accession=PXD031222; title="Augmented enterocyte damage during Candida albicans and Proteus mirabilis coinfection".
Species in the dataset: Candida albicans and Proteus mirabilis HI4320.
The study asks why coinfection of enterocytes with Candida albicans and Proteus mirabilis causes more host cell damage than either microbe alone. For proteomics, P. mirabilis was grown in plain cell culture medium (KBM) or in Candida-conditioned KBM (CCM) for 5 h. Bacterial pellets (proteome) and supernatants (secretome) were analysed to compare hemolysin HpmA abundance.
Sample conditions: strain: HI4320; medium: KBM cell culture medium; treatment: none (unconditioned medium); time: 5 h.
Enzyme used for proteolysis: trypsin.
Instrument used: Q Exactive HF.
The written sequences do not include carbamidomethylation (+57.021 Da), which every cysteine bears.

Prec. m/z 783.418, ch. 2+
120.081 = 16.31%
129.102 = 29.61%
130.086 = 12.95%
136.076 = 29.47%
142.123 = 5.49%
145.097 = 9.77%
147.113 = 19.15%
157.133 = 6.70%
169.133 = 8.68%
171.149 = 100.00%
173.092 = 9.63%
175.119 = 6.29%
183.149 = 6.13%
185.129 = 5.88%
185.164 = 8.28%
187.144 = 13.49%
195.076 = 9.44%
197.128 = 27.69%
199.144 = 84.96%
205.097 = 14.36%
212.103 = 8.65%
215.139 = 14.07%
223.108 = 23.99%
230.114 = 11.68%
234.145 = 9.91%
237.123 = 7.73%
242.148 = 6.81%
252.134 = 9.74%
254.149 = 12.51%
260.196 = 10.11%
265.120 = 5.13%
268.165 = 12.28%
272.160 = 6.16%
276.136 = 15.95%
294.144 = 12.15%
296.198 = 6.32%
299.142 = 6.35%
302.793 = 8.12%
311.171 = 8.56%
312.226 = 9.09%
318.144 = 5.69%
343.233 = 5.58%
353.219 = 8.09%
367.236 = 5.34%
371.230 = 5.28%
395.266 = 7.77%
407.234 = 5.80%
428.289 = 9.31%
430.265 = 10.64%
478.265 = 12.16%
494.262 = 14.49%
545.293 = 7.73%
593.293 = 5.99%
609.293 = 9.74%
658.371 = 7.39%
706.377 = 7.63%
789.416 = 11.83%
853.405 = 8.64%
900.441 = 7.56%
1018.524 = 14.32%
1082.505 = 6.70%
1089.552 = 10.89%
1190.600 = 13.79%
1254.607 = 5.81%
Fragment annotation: 147.11 [y1]; 260.20 [y2]; 478.27 [y4]; 593.29 [y5]; 706.38 [y6]; 853.41 [y7]; 1082.51 [y9]; 1254.61 [y11]; 199.14 [b2]; 312.23 [b3]; 129.10 [y1-H2O]; 130.09 [y1-NH3]; 789.42 [y7-CH4SO]; 1018.52 [y9-CH4SO]; 1089.55 [y10-CH4SO]; 1190.60 [y11-CH4SO]; 395.27 [b4-H2O]; 171.15 [a2]
Proposed peptides:
1. VVITATQM[+15.9949]LDSMIK: likely
2. VVITATQMLDSM[+15.9949]IK: unlikely
These differ only in where the modification sits.
Measured neutral mass: 1564.821 Da